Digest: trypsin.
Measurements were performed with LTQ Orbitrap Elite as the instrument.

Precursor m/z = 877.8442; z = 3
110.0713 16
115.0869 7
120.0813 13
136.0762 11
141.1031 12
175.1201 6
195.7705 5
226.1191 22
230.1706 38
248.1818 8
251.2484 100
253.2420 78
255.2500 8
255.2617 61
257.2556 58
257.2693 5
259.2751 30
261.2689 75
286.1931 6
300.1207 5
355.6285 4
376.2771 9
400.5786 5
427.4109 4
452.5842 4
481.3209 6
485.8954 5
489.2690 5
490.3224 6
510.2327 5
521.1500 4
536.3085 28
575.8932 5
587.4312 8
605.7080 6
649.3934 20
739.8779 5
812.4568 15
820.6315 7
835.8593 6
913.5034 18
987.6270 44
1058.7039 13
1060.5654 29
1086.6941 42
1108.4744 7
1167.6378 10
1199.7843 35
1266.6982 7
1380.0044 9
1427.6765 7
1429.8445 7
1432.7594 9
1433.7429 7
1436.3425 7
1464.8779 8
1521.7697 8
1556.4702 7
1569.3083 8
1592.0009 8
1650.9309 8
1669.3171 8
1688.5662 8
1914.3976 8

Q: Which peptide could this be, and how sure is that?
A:
1) (+229.16)-K(+229.16)LGTEVLPQFFTYLC(+57.02)K(+229.16)	99%

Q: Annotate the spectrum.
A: 376.2771 = y1, 536.3085 = y2, 649.3934 = y3, 812.4568 = y4, 913.5034 = y5, 1060.5654 = y6, 1432.7594 = y9, 587.4312 = b1, 987.6270 = b5, 1086.6941 = b6, 1199.7843 = b7, 1058.7039 = a6, 120.0813 = immonium F, 136.0762 = immonium Y, 230.1706 = cleaved tag

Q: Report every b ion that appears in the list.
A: b1, b5, b6 and b7.

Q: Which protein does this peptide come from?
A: Prostaglandin-H2 D-isomerase / glutathione transferase (MGAL_10B026013, A0A8B6DV09), residues 122 to 137.